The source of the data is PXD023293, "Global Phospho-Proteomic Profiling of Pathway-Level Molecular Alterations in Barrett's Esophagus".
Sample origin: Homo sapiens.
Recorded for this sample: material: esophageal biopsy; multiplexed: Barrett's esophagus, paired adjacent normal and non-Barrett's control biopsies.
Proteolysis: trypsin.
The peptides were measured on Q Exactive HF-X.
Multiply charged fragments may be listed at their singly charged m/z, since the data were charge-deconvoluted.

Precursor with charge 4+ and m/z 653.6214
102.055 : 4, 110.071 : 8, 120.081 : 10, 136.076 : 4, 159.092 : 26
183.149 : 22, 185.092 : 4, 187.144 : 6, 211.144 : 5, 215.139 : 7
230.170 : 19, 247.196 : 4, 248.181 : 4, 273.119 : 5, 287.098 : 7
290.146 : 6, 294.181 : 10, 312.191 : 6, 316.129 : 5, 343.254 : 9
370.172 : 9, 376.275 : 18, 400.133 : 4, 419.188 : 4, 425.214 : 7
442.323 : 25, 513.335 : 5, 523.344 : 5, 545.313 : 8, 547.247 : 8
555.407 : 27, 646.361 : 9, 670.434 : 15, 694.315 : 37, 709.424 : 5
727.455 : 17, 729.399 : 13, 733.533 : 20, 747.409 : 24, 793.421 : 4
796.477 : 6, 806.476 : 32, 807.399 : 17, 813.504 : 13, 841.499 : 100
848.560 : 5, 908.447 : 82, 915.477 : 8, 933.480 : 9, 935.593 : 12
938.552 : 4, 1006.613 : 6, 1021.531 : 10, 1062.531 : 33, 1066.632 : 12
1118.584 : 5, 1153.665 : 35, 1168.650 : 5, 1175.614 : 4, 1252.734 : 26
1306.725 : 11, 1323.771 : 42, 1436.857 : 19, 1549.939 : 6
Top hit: [+229.1629]-DSITTWEILAVSMSDK[+229.1629]K[+229.1629]
Confidence: confident
Mods: a TMT 6/10/11-plex tag on the N-terminus, a TMT 6/10/11-plex tag on K16 and a TMT 6/10/11-plex tag on K17; Elemental formula: C108[13C]12H198N23[15N]3O35S; Theoretical neutral mass: 2610.4547 Da; Error: +0.7 ppm; Explained intensity: 38%; Cleavages seen: 14 of 16; Source protein: Complement C3 (C3, P01024); Order not fixed by the main ion series: D1-I3
Peak assignments: 102.055 [imm(E)], 159.092 [imm(W)], 230.170 [intact tag], 376.275 [y1+], 545.313 [b3+], 646.361 [b4+], 729.399 [b5-H2O+], 733.533 [y2+], 747.409 [b5+], 848.560 [y3+], 915.477 [b6-H2O+], 933.480 [b6+], 935.593 [y4+], 1062.531 [b7+], 1066.632 [y5+], 1153.665 [y6+], 1175.614 [b8+], 1252.734 [y7+], 1323.771 [y8+], 1436.857 [y9+], 1549.939 [y10+]